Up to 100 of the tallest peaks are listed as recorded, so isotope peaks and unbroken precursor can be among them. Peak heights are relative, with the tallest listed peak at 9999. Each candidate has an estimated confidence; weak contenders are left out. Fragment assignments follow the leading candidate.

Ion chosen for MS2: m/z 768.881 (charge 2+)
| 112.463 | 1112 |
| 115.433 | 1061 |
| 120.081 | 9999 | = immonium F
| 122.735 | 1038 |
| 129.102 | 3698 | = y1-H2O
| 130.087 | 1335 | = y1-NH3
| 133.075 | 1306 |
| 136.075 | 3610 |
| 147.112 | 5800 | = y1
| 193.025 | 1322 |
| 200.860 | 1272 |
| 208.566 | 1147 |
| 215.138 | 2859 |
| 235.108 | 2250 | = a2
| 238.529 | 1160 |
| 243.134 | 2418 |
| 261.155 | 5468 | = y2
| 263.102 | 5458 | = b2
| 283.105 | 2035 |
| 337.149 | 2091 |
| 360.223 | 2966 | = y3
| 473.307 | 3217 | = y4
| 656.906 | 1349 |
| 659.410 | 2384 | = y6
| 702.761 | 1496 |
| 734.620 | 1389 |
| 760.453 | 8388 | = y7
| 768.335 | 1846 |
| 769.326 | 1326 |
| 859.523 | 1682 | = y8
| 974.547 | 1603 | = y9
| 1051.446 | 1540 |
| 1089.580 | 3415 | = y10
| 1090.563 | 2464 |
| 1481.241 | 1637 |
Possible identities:
  FDGQDDVTSVIVNK (99%)
Calculated monoisotopic mass: 1535.7468 Da | Backbone bonds with an ion: 10 of 13 | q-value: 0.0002 | Protein match: DUF4252 domain-containing protein (SAMN05444388_10377, A0A1M5KHI1) | Organism: Flavobacterium johnsoniae | Order not fixed by the main ion series: F1-D2, G3-Q4, S9-V10

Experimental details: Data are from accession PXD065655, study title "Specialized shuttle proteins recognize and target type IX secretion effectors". Sample species: Flavobacterium johnsoniae. Cells cross-linked with DSSO, lysed in DDM, anti-GFP agarose pull-down, short SDS-PAGE stacking, in-gel trypsin digest; nanoLC C18 50 cm, Q Exactive Plus, data-dependent top-10 HCD, label-free quantification. Sample conditions: strain: CJ1827 (streptomycin-resistant derivative of ATCC 17061); material: cell lysate; medium: Casitone Yeast Extract (CYE); extract: anti-GFP co-immunoprecipitation after DSSO cross-linking. Proteins were subjected to digestion with trypsin. Run on Q Exactive Plus. Where isotope peaks gave a fragment's charge, it was converted to its singly charged m/z.